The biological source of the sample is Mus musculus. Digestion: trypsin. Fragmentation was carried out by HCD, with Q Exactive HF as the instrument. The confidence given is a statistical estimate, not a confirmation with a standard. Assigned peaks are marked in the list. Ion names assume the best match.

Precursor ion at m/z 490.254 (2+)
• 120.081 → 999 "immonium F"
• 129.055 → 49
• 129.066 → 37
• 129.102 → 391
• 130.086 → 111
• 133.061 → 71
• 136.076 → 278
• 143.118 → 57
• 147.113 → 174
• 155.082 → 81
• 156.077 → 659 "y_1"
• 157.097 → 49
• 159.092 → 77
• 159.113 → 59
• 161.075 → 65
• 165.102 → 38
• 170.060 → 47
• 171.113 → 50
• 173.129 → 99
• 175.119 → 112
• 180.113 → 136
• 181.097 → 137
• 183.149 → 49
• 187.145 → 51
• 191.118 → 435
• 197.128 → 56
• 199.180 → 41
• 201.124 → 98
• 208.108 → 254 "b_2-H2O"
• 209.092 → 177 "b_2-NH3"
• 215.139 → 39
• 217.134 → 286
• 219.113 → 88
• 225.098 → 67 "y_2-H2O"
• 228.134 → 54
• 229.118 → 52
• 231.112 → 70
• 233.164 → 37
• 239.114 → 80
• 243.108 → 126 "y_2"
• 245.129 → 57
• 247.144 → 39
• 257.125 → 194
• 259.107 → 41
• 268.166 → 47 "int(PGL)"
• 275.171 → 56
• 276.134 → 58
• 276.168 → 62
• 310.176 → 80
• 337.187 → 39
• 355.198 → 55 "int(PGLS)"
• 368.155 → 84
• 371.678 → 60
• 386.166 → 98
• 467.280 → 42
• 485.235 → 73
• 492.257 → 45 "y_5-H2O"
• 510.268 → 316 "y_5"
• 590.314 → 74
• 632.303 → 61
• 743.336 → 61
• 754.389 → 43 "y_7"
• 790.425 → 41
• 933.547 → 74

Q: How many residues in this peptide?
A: It has 9 residues.

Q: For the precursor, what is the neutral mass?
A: That works out to 978.493 Da: (m/z − 1.00728) × 2.

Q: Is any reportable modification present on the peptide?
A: No, none.

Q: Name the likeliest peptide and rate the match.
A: QPPFPGLSH
Conf.: 98%

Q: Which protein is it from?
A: Acyl-coenzyme A diphosphatase NUDT19 (Nudt19, P11930), residues 83 to 91.

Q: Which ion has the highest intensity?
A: mz=120.081; ion=immonium F; description=the immonium ion of phenylalanine

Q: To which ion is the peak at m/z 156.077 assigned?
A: m/z 156.077 is assigned as y_1, that is, the last residue (H), charge 1+.